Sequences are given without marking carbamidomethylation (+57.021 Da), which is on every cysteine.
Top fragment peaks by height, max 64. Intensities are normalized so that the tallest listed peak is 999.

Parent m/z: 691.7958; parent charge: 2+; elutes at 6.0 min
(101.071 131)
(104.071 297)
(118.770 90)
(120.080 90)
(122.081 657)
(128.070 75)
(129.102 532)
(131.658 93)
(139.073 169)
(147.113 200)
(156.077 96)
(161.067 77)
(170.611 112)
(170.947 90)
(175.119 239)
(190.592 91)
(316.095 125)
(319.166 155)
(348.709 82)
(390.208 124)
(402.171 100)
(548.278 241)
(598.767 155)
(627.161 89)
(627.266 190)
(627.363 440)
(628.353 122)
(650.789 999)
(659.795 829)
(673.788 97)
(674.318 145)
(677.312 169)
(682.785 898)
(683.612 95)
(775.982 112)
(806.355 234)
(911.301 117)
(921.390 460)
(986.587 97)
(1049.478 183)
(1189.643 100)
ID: EGM(ox)KDEEASAGSR [confident]
Molecular formula: C52H87N17O25S
Monoisotopic mass: 1381.5780 Da
Mass error: -0.7 ppm
Share of listed intensity explained: 43%
Backbone bonds with an ion: 10 of 12
Residues whose order the peaks leave open: A8-S9, G11-S12
Fragment matches: {"175.12": "y1+", "319.17": "y3+", "390.21": "y4+", "548.28": "y6+", "677.31": "y7+", "806.36": "y8+", "921.39": "y9+", "1049.48": "y10+", "598.77": "y11++", "627.27": "y12++", "316.10": "b3-H2O+", "659.80": "prec-CH4SO++", "682.79": "prec-H2O++"}

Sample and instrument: Sample source (organism): Marchantia polymorpha. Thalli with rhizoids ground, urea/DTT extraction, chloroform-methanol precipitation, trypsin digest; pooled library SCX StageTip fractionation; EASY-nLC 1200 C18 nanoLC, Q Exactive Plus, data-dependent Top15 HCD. The sample: run type: fraction series; material: thallus with rhizoids; pooled conditions: Tak-1, Tak-2, Mpfer-1, Mpmri-1; extract: strong cation exchange fractionation; fraction: SCX fraction 6. Protease used: trypsin. Precursors were fragmented using HCD; instrument: Q Exactive Plus.